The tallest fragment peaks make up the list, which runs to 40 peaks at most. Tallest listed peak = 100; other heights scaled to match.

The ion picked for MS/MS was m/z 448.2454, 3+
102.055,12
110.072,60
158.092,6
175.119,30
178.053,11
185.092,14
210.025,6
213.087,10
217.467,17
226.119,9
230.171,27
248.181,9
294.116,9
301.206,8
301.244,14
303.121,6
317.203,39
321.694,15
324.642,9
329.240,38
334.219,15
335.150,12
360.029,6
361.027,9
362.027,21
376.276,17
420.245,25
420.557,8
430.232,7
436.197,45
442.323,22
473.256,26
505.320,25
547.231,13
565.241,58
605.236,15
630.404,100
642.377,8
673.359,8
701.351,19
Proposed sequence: [TMT6plex]-GGEPMHEK[TMT6plex]
Posterior probability: 95%
Modified residues: a TMT 6/10/11-plex tag on the N-terminus and a TMT 6/10/11-plex tag on K8 | Monoisotopic mass: 1341.7117 Da | Backbone bonds with an ion: 4 of 7 | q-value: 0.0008 | Species: Rattus norvegicus | Measured neutral mass: 1341.714 Da
Peak identities: y1 (376.276), y2 (505.320), y3 (642.377), y3^2 (321.694), b3 (473.256), b5 (701.351), a5 (673.359), immonium E (102.055), immonium H (110.072), cleaved tag (230.171)

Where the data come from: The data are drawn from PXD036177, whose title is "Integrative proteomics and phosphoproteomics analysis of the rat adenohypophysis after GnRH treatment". Taxon: Rattus norvegicus. Conditions of this sample: material: adenohypophysis; multiplexed conditions: negative control and GnRH (gonadorelin) treated. Protein digestion was performed with trypsin. The instrument in this experiment was Q Exactive HF; ions were fragmented by HCD.